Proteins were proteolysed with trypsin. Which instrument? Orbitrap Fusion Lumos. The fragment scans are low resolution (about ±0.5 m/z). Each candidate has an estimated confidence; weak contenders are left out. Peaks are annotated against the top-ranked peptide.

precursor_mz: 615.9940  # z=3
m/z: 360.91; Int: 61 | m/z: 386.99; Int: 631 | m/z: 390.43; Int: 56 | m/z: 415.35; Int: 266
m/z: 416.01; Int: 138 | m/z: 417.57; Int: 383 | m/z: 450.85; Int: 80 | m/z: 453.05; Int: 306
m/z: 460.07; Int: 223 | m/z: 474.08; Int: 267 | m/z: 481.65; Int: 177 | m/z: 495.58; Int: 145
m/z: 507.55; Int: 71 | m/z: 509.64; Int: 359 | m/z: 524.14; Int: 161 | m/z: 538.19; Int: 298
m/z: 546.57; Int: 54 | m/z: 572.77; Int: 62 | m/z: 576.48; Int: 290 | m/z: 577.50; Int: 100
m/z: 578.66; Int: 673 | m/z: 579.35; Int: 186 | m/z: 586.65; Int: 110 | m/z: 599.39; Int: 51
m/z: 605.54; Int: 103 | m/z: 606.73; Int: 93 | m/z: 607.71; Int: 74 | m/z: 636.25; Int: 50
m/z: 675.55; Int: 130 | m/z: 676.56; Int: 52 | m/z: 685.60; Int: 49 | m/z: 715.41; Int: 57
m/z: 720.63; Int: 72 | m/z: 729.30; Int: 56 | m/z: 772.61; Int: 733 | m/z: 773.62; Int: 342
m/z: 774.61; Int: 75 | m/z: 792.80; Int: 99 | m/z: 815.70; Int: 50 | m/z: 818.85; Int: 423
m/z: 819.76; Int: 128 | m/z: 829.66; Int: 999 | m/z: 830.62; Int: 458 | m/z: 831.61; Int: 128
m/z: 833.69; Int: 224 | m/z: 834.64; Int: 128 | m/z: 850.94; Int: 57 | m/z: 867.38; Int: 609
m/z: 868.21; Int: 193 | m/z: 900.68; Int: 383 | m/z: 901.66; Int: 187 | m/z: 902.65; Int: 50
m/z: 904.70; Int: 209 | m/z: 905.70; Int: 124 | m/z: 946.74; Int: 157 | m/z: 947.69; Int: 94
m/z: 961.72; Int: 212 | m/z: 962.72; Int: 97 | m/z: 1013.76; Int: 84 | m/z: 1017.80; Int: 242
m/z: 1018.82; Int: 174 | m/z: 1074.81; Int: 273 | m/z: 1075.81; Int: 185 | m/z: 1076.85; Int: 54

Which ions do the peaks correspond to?
829.66 y7, 772.61 y6, 578.66 y15^3, 386.99 y6^2, 867.38 y15^2, 830.62 y7 isotope, 818.85 y14^2, 417.57 b7^2, 900.68 y8, 509.64 b9^2, 773.62 y6 isotope, 538.19 b10^2, 576.48 y4, 1074.81 b10, 474.08 b8^2, 1017.80 b9, 833.69 b7, 901.66 y8 isotope, 1075.81 b10 isotope, 1018.82 b9 isotope, 946.74 b8, 675.55 y5, 834.64 b7 isotope, 586.65 b11^2, 605.54 b5, 577.50 y4 isotope, 947.69 b8 isotope, 1013.76 y9, 450.85 y8^2, 507.55 y9^2, 390.43 y3, 729.30 b13^2, 676.56 y5 isotope, 636.25 b12^2, 815.70 b7-H2O

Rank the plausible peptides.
{"IPWAHLDIAGPVWNEK": "firm, 99%"}